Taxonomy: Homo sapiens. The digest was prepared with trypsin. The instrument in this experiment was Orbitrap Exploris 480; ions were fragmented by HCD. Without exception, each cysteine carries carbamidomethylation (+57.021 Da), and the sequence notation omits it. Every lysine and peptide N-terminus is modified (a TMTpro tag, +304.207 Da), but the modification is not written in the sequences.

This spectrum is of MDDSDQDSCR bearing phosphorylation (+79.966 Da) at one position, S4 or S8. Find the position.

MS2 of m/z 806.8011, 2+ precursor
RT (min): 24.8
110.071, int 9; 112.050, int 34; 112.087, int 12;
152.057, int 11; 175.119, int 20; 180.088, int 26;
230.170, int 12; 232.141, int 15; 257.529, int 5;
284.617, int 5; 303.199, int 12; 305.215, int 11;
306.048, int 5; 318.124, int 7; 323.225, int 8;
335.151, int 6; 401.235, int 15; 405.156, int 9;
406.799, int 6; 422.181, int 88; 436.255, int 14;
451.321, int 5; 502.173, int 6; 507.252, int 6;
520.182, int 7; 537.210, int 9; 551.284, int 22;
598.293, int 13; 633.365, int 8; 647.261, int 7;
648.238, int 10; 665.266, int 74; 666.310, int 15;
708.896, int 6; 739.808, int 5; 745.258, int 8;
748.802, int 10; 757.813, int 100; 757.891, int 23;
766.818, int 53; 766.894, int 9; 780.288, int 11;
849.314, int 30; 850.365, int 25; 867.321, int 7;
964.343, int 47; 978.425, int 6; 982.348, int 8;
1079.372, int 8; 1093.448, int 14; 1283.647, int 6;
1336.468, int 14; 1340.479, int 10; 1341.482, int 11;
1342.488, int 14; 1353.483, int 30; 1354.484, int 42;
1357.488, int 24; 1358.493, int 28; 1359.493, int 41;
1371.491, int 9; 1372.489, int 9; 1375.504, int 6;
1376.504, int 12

Modification site S4, peptide MDDS[+79.9663]DQDSCR. S4 accounts for y3 at 422.181, y5 at 665.266 and y6 at 780.288, which S8 cannot do.

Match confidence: firm, 99%
Ions assigned:
112.09 → R-NH3 immonium
175.12 → y1
305.22 → whole tag
318.12 → y2-NH3
335.15 → y2
405.16 → y3-NH3
422.18 → y3
436.26 → b1
520.18 → y4-NH3
537.21 → y4
551.28 → b2
647.26 → y5-H2O
648.24 → y5-NH3
665.27 → y5
666.31 → b3
757.81 → prec-H3PO4^2
780.29 → y6
849.31 → y7-H3PO4
850.37 → b5-H3PO4
964.34 → y8-H3PO4
978.43 → b6-H3PO4
1079.37 → y9-H3PO4
1093.45 → b7-H3PO4